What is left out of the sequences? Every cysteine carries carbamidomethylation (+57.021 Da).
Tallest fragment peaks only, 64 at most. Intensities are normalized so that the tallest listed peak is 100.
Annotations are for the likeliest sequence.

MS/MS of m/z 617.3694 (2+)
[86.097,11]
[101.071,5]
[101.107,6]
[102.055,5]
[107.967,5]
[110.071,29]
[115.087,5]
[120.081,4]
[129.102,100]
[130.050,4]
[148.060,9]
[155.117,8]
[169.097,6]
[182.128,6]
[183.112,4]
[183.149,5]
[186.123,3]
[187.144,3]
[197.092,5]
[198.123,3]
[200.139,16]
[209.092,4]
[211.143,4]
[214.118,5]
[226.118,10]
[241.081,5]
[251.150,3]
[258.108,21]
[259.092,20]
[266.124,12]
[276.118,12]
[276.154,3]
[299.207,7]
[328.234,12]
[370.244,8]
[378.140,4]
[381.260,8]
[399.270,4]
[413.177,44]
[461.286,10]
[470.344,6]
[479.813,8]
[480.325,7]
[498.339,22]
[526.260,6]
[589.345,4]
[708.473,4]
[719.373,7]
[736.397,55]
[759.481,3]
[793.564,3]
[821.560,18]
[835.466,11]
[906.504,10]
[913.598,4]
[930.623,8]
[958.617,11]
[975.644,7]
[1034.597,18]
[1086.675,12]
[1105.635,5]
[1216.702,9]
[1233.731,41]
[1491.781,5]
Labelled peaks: {"148.060": "y1 +E", "276.118": "y2 +Q", "413.177": "y3 +H", "526.260": "y4 +I", "736.397": "y6 +PL", "835.466": "y7 +V", "906.504": "y8 +A", "1034.597": "y9 +K", "1105.635": "y10 +A", "200.139": "b2 +KA", "328.234": "b3 +K", "399.270": "b4 +A", "498.339": "b5 +V", "708.473": "b7 +PL", "821.560": "b8 +I", "958.617": "b9 +H", "479.813": "b9^2+", "1086.675": "b10 +Q", "130.050": "y1-H2O", "258.108": "y2-H2O", "259.092": "y2-NH3", "719.373": "y6-NH3", "182.128": "b2-H2O", "183.112": "b2-NH3", "381.260": "b4-H2O", "480.325": "b5-H2O", "101.107": "a1", "470.344": "a5", "793.564": "a8", "930.623": "a9", "1233.731": "precursor", "183.149": "internal PL-CO", "211.143": "internal PL", "251.150": "internal IH", "266.124": "internal HQ", "299.207": "internal KAV", "370.244": "internal AKAV", "461.286": "internal PLIH", "589.345": "internal PLIHQ", "86.097": "imm(L/I)", "101.071": "imm(Q)", "102.055": "imm(E)", "110.071": "imm(H)"}
Suggested sequence: KAKAVPLIHQE
Assignment confidence: firm, 99%
PTMs: none
Theoretical neutral mass: 1232.7241 Da
Intensity explained: 72%
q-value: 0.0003
Species: Homo sapiens
Precursor neutral mass: 1232.724 Da
Order not fixed by the main ion series: P6-L7

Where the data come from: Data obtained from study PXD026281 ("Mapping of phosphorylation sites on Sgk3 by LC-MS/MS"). The origin of the sample is Homo sapiens. Sample details: strain: HEK 293T cells (expression host); material: purified recombinant Sgk3 protein; extract: GluC digest. The proteins underwent Glu-C digestion. Acquisition instrument: Q Exactive. Fragments with a clear isotope pattern were recalculated as singly charged ions.